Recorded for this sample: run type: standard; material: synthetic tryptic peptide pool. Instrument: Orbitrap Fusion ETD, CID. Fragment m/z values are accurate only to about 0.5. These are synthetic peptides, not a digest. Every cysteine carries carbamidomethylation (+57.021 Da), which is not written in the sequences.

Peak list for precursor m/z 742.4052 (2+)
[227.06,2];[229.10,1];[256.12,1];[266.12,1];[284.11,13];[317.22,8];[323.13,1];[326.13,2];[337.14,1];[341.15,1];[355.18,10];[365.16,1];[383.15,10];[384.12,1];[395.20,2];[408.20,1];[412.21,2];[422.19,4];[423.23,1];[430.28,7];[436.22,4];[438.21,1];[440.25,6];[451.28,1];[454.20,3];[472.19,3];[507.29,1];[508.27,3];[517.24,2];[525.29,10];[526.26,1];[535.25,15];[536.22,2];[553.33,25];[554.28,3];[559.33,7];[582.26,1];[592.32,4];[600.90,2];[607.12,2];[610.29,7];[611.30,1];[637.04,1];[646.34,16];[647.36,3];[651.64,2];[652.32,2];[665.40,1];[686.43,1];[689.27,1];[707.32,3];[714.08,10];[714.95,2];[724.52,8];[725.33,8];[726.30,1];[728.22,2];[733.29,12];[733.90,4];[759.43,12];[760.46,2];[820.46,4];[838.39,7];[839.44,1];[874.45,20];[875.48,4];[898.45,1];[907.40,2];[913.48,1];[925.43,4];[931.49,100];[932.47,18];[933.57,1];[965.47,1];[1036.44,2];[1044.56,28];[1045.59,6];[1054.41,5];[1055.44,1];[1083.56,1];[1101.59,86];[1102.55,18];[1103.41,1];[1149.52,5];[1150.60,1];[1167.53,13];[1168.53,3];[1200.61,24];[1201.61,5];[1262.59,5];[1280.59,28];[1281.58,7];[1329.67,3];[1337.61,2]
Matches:
  GPEVGLGDLSEIIGK [99%]
Monoisotopic mass: 1482.7930 Da
Precursor mass error: +1.9 ppm
Cleavages seen: 14 of 14
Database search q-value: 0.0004
Specificity: one end was not made by the enzyme
Order not fixed by the main ion series: none
Fragment annotation: 284.11 [b3], 317.22 [y3], 355.18 [a4], 383.15 [b4], 384.12 [b4 13C], 422.19 [b5-H2O], 423.23 [b5-H2O 13C], 430.28 [y4], 440.25 [b5], 525.29 [a6], 535.25 [b6-H2O], 536.22 [b6-H2O 13C], 553.33 [b6], 554.28 [b6 13C], 559.33 [y5], 592.32 [b7-H2O], 600.90 [y12²⁺], 610.29 [b7], 611.30 [b7 13C], 646.34 [y6], 647.36 [y6 13C], 707.32 [b8-H2O], 714.08 [y14²⁺], 725.33 [b8], 726.30 [b8 13C], 733.29 [precursor-H2O²⁺], 759.43 [y7], 760.46 [y7 13C], 820.46 [b9-H2O], 838.39 [b9], 839.44 [b9 13C], 874.45 [y8], 875.48 [y8 13C], 925.43 [b10], 931.49 [y9], 932.47 [y9 13C], 1036.44 [b11-H2O], 1044.56 [y10], 1045.59 [y10 13C], 1054.41 [b11], 1055.44 [b11 13C], 1101.59 [y11], 1102.55 [y11 13C], 1149.52 [b12-H2O], 1150.60 [b12-H2O 13C], 1167.53 [b12], 1168.53 [b12 13C], 1200.61 [y12], 1201.61 [y12 13C], 1262.59 [b13-H2O], 1280.59 [b13], 1281.58 [b13 13C], 1329.67 [y13], 1337.61 [b14]